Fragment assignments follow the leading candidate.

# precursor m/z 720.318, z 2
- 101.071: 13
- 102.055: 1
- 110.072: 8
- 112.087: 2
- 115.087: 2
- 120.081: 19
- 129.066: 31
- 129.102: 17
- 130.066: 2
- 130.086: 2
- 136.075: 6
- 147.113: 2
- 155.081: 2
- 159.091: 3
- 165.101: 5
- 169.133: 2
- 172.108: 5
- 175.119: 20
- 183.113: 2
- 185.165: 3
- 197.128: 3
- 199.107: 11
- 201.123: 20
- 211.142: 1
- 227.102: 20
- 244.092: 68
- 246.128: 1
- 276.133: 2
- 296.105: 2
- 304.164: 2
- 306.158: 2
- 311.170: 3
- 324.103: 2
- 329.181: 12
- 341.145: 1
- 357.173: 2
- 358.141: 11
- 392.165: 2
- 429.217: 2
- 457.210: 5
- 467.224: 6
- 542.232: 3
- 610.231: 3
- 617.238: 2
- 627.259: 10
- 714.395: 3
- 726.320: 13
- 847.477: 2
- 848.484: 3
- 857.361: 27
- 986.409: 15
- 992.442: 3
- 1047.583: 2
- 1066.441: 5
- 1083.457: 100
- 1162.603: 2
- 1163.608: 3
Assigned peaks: 101.071 a2; 102.055 imm E; 112.087 imm R-NH3; 129.066 b2; 136.075 imm Y; 175.119 y1; 199.107 internal PE-CO; 211.142 internal IP; 227.102 internal PE; 244.092 b3; 296.105 internal C(+57.02)Y-CO; 304.164 y2; 324.103 internal C(+57.02)Y; 329.181 a4; 357.173 b4; 358.141 internal PEM; 457.210 internal PEMV; 467.224 y3; 542.232 y8^2; 610.231 y4-NH3; 617.238 internal PEMVC(+57.02); 627.259 y4; 726.320 y5; 857.361 y6; 986.409 y7; 1066.441 y8-NH3; 1083.457 y8
Possible peptides:
#1 GADIPEMVC(+57.02)YER (prob. 99%)
Modified residues: carbamidomethylation on C9; Explained intensity: 76%; Protein match: Trimethylamine monooxygenase (SAMN04488557_1893, A0A1I7NF14); Position in protein: 28-39; Measured neutral mass: 1438.621 Da

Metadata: Taxon: Hyphomicrobium sp. MC8b. Conditions of this sample: strain: MC8b; material: cells; medium: mineral minimal medium; time: exponential phase; genome: PRJEB40967. Digested with trypsin. Source instrument: Q Exactive HF.